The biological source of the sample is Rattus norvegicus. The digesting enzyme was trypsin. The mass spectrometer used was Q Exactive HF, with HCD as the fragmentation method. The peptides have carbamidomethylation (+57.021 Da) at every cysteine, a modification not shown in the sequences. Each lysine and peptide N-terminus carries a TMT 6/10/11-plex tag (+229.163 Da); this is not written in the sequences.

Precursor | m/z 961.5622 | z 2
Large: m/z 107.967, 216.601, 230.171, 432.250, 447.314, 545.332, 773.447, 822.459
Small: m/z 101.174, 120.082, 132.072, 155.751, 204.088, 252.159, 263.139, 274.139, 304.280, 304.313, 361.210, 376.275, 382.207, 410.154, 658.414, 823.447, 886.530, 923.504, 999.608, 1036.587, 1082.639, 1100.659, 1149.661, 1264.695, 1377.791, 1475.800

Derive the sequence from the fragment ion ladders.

Precursor (2+) at m/z 961.5622: neutral mass 1921.110 Da.

The y-ion series, read from the C-terminus, with a start of 19.018 (water plus a proton):
y1 376.275: +357.257 = K(+229.16)
y2 447.314: +71.039 = A
y(n) 822.459: +375.145 = an unresolved gap
y(n) 923.504: +101.045 = T
y(n) 1036.587: +113.083 = L/I
y(n) 1149.661: +113.074 = L/I
y(n) 1264.695: +115.034 = D
y(n) 1377.791: +113.096 = L/I
The last y ion falls 544.33 short of MH+, which corresponds to an unresolved gap

b-ion ladder, read starting at the N-terminus, from a single proton (1.007):
b1 361.210: +360.203 = M with the terminal +229.16
b2 432.250: +71.040 = A
b3 545.332: +113.082 = L/I
b4 658.414: +113.082 = L/I
b5 773.447: +115.033 = D
b6 886.530: +113.083 = L/I
b7 999.608: +113.078 = L/I
b8 1100.659: +101.051 = T
b(n) 1475.800: +375.141 = an unresolved gap
The last b ion falls 428.31 short of MH+ minus water, which corresponds to a gap that may be A + K(+229.16) (this step gives no order)

These singly charged ions give only part of the sequence: MALLDLLT(375.141 Da)AK. L = Leu or Ile.

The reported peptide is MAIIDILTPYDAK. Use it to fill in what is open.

Gap 375.141 -> PYD (375.143)
Whole peptide: calculated 1921.100 Da, measured 1921.110.

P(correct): 0.99
Annotation:
773.45,b5
822.46,y5
447.31,y2
545.33,b3
230.17,intact tag
432.25,b2
923.50,y6
1100.66,b8
376.28,y1
999.61,b7
658.41,b4
886.53,b6
1377.79,y10
1149.66,y8
1082.64,b8-18
1264.70,y9
361.21,b1
1475.80,b11
1036.59,y7